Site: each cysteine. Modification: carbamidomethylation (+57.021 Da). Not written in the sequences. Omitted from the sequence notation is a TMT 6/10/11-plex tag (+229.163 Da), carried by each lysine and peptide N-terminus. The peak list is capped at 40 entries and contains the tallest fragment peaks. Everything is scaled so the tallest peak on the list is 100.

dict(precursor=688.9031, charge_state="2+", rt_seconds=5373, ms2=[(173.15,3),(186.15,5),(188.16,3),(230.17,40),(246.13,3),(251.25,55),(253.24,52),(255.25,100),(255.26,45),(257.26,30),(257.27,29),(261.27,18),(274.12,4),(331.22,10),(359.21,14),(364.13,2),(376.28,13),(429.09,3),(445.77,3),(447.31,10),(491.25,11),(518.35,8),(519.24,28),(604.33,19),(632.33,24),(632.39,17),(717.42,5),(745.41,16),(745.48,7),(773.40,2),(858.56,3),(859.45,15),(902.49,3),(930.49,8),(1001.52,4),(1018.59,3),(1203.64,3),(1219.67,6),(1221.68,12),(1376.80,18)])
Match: ECLINAAK
Conf.: 99%
Modifications: only the fixed ones | Error: +1.3 ppm | Matched intensity: 42% | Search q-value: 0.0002 | Protein: T-complex protein 1 subunit alpha (A0A3Q2FD16) | Residues: 149-156 | Species: Cyprinodon variegatus
Ion assignments: tag ion at 230.17 | a1 at 331.22 | b1 at 359.21 | y1 at 376.28 | y2 at 447.31 | a2 at 491.25 | y3 at 518.35 | b2 at 519.24 | a3 at 604.33 | b3 at 632.33 | y4 at 632.39 | a4 at 717.42 | b4 at 745.41 | y5 at 745.48 | y6 at 858.56 | b5 at 859.45 | a6 at 902.49 | b6 at 930.49 | b7 at 1001.52 | y7 at 1018.59 | precursor at 1376.80

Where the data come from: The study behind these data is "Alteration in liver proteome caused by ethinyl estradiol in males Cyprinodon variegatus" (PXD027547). The sample originates from Cyprinodon variegatus. Sample details: run type: fraction series; material: liver; sex: male; TMT mix: 5 ethinyl estradiol 100 ng/L pools and 5 solvent control (DMSO) pools; time: 7 days exposure. Proteins were digested with trypsin. MS used: LTQ Orbitrap Elite.